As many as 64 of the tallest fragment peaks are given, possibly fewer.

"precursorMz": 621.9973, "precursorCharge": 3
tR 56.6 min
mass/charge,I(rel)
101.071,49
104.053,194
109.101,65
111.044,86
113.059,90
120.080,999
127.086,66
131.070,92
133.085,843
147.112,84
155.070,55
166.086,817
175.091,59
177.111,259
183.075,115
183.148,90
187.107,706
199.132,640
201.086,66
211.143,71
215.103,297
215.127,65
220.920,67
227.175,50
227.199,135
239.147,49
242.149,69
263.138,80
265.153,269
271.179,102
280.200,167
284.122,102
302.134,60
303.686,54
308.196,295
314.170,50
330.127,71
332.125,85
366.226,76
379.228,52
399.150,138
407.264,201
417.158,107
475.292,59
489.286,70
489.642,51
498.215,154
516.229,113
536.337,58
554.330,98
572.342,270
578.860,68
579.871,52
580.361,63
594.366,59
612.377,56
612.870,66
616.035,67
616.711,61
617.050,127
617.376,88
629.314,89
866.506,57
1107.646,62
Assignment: DVDSVLQTLSSFPPIVF
Chance of being right: 99%
Precursor mass error: +1.9 ppm
Matched intensity: 50%
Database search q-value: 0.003
Measured neutral mass: 1862.970 Da
Matched peaks: 166.086 y1 | 265.153 y2 | 475.292 y4 | 572.342 y5 | 215.103 b2 | 330.127 b3 | 417.158 b4 | 516.229 b5 | 629.314 b6 | 399.150 b4-H2O | 498.215 b5-H2O | 187.107 a2 | 302.134 a3 | 183.148 internal PI-CO | 211.143 internal PI | 242.149 internal LQ | 308.196 internal PPI | 407.264 internal PPIV | 101.071 imm(Q) | 120.080 imm(F)

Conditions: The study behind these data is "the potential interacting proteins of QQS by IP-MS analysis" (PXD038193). The biological material was derived from Arabidopsis thaliana. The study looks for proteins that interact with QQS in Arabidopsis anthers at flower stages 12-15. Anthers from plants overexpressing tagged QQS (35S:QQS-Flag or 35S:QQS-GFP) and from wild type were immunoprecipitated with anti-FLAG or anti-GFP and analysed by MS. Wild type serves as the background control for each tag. Sample details: material: anthers; time: flower stage 12-15; genotype: QQS overexpression (35S:QQS-Flag); extract: anti-FLAG immunoprecipitation. Proteins were digested with trypsin. Acquisition: HCD on LTQ.